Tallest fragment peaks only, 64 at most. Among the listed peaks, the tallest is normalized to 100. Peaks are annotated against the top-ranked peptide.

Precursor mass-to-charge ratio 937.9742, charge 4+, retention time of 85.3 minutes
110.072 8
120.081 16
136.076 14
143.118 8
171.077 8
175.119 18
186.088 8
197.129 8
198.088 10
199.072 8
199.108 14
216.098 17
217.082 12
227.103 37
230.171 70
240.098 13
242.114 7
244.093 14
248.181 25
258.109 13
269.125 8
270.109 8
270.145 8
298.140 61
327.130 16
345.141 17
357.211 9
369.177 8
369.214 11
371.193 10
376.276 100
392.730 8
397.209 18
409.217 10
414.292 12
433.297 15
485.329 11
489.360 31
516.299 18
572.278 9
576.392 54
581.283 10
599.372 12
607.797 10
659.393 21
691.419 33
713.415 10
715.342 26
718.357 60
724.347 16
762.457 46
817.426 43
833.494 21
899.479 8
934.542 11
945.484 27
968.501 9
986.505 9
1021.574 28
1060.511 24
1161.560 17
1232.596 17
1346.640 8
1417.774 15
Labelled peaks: y1 (376.28) | y2 (489.36) | y3 (576.39) | y4 (691.42) | y5 (762.46) | y6 (833.49) | y7 (934.54) | y8 (1021.57) | y12 (1417.77) | b3 (516.30) | b5 (718.36) | b6 (817.43) | b7 (945.48) | b8 (1060.51) | b9 (1161.56) | b10 (1232.60) | b11 (1346.64) | internal AN (186.09) | internal QS-18 (198.09) | internal DT-18 (199.07) | internal PE-28 (199.11) | internal QS (216.10) | internal DT (217.08) | internal PE (227.10) | internal EQ-18 (240.10) | internal QD (244.09) | internal EQ (258.11) | internal APE (298.14) | internal QDT-18 (327.13) | internal QDT (345.14) | internal APEA (369.18) | internal EQL (371.19) | internal PEAV (397.21) | intact tag (230.17)
Leading candidate: (+229.16)-SAQSDVQDTANTVSEQLEQAPEAVSTAADSLK(+229.16)
Est. probability: 99%
Alternative assignments: none found
Modified residues: a TMT 6/10/11-plex tag on the N-terminus and a TMT 6/10/11-plex tag on K32; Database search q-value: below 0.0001; Precursor neutral mass: 3747.868 Da; Order taken from the database: S1-Q3, S4-D5, T12-A20, P21-V24

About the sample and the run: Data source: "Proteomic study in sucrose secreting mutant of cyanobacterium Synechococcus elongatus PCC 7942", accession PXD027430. Biological source: Synechococcus elongatus PCC 7942 = FACHB-805. Sample details: strain: PCC 7942. The digestion used trypsin. Acquired on Q Exactive HF.